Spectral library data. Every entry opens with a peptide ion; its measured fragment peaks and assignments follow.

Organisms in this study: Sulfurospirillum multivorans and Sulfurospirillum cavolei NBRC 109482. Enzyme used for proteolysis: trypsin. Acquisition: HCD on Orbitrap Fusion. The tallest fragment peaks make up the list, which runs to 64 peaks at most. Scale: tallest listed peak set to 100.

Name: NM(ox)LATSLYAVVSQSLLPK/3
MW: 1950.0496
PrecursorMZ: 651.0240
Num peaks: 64
110.071 18
120.081 38
129.102 40 y1-H2O
130.086 13 y1-NH3
136.076 100 immonium Y
143.118 8 internal AV-CO
147.113 31 y1
157.133 9
159.113 9 internal VS-CO
171.113 11 internal AV
171.149 9
173.128 33 internal SL-CO
173.452 34
175.119 11
183.149 11
185.165 9
187.108 9 internal VS
187.144 14
201.123 17 internal SL
215.139 23
216.098 8 internal SQ
217.133 20
226.155 10 y2-H2O
235.108 8 internal YA
243.134 11
244.165 85 y2
245.128 28
262.085 21 b2
285.119 11
357.249 21 y3
375.169 13 b3
379.209 21
398.203 12
446.207 12 b4
455.721 19
463.219 22
491.239 12
528.740 11
540.774 9
557.366 12 y5
588.234 9
616.276 10 b6-H2O
641.304 18
685.424 11 y6
706.381 10
728.467 8
729.360 23 b7-H2O
747.371 24 b7
772.457 63 y7
788.374 33
809.459 9
835.425 9
871.526 50 y8
910.435 12 b8
925.432 24
927.563 10
948.507 8
949.511 9
950.512 10
963.460 10 b9-H2O
970.595 17 y9
981.471 13 b9
1041.629 12 y10
1056.472 21
Est. probability: 0.99

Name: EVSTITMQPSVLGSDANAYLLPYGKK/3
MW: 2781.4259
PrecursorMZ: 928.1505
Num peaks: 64
129.102 6 y1-H2O
136.076 7 immonium Y
153.066 6
171.076 7 internal ST-H2O
173.454 7
183.113 18
189.087 6 internal ST
201.123 70 a2
205.101 6 internal TM-CO
211.108 14 b2-H2O
215.139 8 internal TI
229.118 28 b2
233.095 8 internal TM
260.106 10 internal MQ
266.150 10 internal PSV-H2O
284.160 23 internal PSV
298.140 16 b3-H2O
316.150 6 b3
332.229 7 y3
361.154 12 internal TMQ
363.166 23
367.198 8
381.177 41
385.208 9
395.193 8
397.245 7 internal PSVL
399.188 41 b4-H2O
403.219 8 internal STIT
417.198 7 b4
446.240 11 internal PYGK
466.266 6
484.277 6
494.261 11
502.288 5
512.272 16 b5-H2O
516.249 6
592.346 100 y5
595.309 14
613.320 13 b6-H2O
626.298 8
644.308 7
656.324 5
705.430 23 y6
805.435 6 y15++
818.515 14 y7
938.504 8 y18-NH3++
947.010 91 y18++
981.578 14 y8
1002.035 20 y19-H2O++
1002.532 32 y19-NH3++
1011.039 10 y19++
1052.615 7 y9
1076.562 9 y20++
1127.084 33 y21++
1166.658 8 y10
1183.626 8 y22++
1237.696 10 y11
1277.666 8 y24++
1301.676 6
1352.723 8 y12
1439.756 7 y13
1496.777 25 y14
1609.859 14 y15
1893.011 7 y18
Est. probability: 0.99

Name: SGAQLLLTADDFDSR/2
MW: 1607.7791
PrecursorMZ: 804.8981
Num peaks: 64
129.102 6
136.076 7
145.061 7 b2
171.076 4
173.452 6
175.119 6 y1
199.180 4 internal LL-CO
200.103 13 internal AQ
214.155 3 internal QL-CO
216.098 18 b3
227.175 5 internal LL
233.124 11
237.123 8
242.150 5 internal QL
257.124 7 internal GAQ
262.151 41 y2
265.118 4
284.160 4
312.155 4
313.187 4 internal AQL
316.161 3 a4
326.146 5 b4-H2O
329.182 6
338.208 3
344.156 32 b4
351.166 4
355.234 5 internal QLL
369.177 8
370.208 4 internal GAQL
412.219 20
422.203 5
429.246 11 a5
439.230 10 b5-H2O
440.214 13 b5-NH3
442.266 4
457.241 35 b5
464.251 5
482.261 3
524.247 17 y4
525.303 12
542.330 9 a6
552.315 11 b6-H2O
553.298 6 b6-NH3
570.325 21 b6
593.315 3
638.387 3
639.274 21 y5
665.399 4 b7-H2O
683.409 5 b7
748.890 7
754.301 19 y6
822.424 4
825.338 37 y7
861.444 3
926.386 92 y8
948.490 9
1021.460 8 y9-H2O
1039.470 100 y9
1047.558 5
1134.543 4 y10-H2O
1152.554 70 y10
1185.624 8
1257.696 4
1265.638 26 y11
Est. probability: 0.99